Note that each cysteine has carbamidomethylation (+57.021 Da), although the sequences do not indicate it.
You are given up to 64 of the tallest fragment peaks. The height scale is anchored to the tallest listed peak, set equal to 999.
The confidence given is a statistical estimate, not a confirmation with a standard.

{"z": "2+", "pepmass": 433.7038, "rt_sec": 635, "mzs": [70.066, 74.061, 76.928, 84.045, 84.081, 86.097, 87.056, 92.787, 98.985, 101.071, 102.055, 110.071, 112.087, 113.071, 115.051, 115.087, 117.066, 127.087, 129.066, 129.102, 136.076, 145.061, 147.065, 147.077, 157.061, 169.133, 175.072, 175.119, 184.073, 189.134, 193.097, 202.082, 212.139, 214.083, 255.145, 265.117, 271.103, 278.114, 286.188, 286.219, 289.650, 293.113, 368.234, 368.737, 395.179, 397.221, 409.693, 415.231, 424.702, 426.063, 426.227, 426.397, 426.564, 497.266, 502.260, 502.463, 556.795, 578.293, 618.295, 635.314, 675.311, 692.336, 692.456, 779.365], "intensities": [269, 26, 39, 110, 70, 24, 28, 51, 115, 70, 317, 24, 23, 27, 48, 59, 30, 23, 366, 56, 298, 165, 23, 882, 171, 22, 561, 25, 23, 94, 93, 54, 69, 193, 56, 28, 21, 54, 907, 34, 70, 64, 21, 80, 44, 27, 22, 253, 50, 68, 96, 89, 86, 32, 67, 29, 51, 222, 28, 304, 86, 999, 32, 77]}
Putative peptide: SSGGYEPR[Methyl], confident, 99%
Molecular formula: C36H55N11O14 | Mass error: +0.1 ppm | Source protein: RNA-binding protein FUS (FUS, P35637) | Species: Homo sapiens | Neutral mass: 865.393 Da | Residues the ladder does not order: none
Explained peaks:
mz,ion
692.336,y6
286.188,y2
147.077,a2
175.072,b2
102.055,E immonium
635.314,y5
136.076,Y immonium
70.066,P immonium
415.231,y3
578.293,y4
214.083,b3-18
157.061,b2-18
145.061,int. SG
84.045,E-18 immonium
189.134,y1
675.311,y6-17
779.365,y7
289.650,y4^2+
293.113,int. YE
278.114,int. GGY
202.082,int. SGG
424.702,precursor-18^2+
115.051,int. GG
117.066,int. SG-28
265.117,int. YE-28
87.056,int. GG-28
397.221,y3-18
184.073,int. SGG-18
271.103,b4-18

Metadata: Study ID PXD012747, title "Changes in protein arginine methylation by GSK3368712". Sample: Homo sapiens. The study asks how inhibiting Type I protein arginine methyltransferases with GSK3368712 changes arginine methylation in cancer cell lines. Cells were treated with DMSO, GSK3368712, the PRMT5 inhibitor GSK3203591 or both for 4 days. Methylated peptides were enriched with antibodies against monomethyl, asymmetric dimethyl and symmetric dimethyl arginine. The proteins were cleaved with trypsin. The data were collected using HCD fragmentation.